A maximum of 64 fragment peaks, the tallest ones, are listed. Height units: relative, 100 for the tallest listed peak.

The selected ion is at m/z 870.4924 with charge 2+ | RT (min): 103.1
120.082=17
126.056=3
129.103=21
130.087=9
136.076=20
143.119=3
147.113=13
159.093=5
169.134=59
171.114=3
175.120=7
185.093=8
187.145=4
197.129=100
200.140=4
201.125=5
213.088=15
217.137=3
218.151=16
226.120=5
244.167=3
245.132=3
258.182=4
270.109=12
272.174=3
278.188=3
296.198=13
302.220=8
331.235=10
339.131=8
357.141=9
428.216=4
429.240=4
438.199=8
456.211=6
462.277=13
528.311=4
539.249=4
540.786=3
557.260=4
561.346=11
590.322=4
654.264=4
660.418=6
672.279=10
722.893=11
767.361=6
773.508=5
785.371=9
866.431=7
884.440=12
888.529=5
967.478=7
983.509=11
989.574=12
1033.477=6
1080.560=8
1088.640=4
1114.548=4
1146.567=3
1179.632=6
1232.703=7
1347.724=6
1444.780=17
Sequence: VPVPDGSVTDLVVMLAK
Probability: 0.99
Not ruled out: none
PTMs: none; Theoretical neutral mass: 1738.9539 Da; Error: +9.4 ppm; Explained intensity: 68%; Bonds covered: 14 of 16; Neutral mass: 1738.970 Da; Stretches of unproven order: V1-P2, G6-S7
What each peak is:
| m/z | ion |
|---|---|
| 129.10 | y(1)-H2O |
| 130.09 | y(1)-NH3 |
| 147.11 | y(1) |
| 169.13 | a(2) |
| 185.09 | int PD-CO |
| 197.13 | b(2) |
| 200.14 | y(2)-H2O |
| 201.13 | y(2)-NH3 |
| 213.09 | int PD |
| 217.14 | int ML-CO |
| 218.15 | y(2) |
| 245.13 | int ML |
| 270.11 | int PDG |
| 278.19 | b(3)-H2O |
| 296.20 | b(3) |
| 331.24 | y(3) |
| 357.14 | int PDGS |
| 456.21 | int PDGSV |
| 462.28 | y(4) |
| 557.26 | int PDGSVT |
| 561.35 | y(5) |
| 660.42 | y(6) |
| 722.89 | y(14)++ |
| 888.53 | y(8) |
| 967.48 | b(10) |
| 989.57 | y(9) |
| 1080.56 | b(11) |
| 1088.64 | y(10) |
| 1179.63 | b(12) |
| 1232.70 | y(12) |
| 1347.72 | y(13) |
| 1444.78 | y(14) |

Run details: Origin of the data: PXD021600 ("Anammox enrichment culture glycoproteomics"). Organisms in this study: Candidatus Kuenenia stuttgartensis and Candidatus Brocadia sapporoensis. The sample: material: enrichment culture biomass. Proteins were proteolysed with trypsin. Precursors were fragmented using HCD; instrument: Q Exactive.